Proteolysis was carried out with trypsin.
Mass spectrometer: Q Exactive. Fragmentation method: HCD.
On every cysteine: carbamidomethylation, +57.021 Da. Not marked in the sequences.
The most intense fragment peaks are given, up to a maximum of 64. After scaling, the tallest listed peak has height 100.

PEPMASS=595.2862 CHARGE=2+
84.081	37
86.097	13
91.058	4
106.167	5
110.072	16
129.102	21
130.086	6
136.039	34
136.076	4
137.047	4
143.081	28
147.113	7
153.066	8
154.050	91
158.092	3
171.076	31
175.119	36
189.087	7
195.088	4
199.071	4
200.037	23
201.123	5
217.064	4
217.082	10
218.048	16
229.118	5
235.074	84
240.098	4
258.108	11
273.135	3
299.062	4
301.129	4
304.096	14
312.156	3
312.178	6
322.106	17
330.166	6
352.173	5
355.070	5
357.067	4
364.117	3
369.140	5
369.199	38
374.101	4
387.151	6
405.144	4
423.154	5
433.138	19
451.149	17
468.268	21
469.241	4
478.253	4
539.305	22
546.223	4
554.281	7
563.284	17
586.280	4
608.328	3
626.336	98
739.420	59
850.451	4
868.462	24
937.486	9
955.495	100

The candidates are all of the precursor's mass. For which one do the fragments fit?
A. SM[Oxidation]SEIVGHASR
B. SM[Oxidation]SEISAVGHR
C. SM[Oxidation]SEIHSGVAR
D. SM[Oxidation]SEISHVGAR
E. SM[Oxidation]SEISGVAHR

B, which is SM[Oxidation]SEISAVGHR. Count the b and y ions that match: 9 for A, 13 for B, 9 for C, 10 for D and 11 for E.

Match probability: 99%
Identified fragments: imm(L/I) = 86.097, imm(H) = 110.072, y1-NH3 = 158.092, b2-CH4SO = 171.076, y1 = 175.119, int. SE-CO = 189.087, int. GH = 195.088, int. SE-H2O = 199.071, int. IS = 201.123, b2-H2O = 217.064, int. SE = 217.082, b2 = 235.074, b3-CH4SO = 258.108, b3-H2O = 304.096, int. SEI-H2O = 312.156, y2 = 312.178, b3 = 322.106, int. SEI = 330.166, y3-NH3 = 352.173, int. M[Oxidation]SE = 364.117, y3 = 369.199, b4-CH4SO = 387.151, a4 = 423.154, b4-H2O = 433.138, b4 = 451.149, y4 = 468.268, y9-H2O^2 = 469.241, y9^2 = 478.253, y5 = 539.305, b5-H2O = 546.223, precursor-CH4SO^2 = 563.284, precursor-H2O^2 = 586.280, y6-H2O = 608.328, y6 = 626.336, y7 = 739.420, y8-H2O = 850.451, y8 = 868.462, y9-H2O = 937.486, y9 = 955.495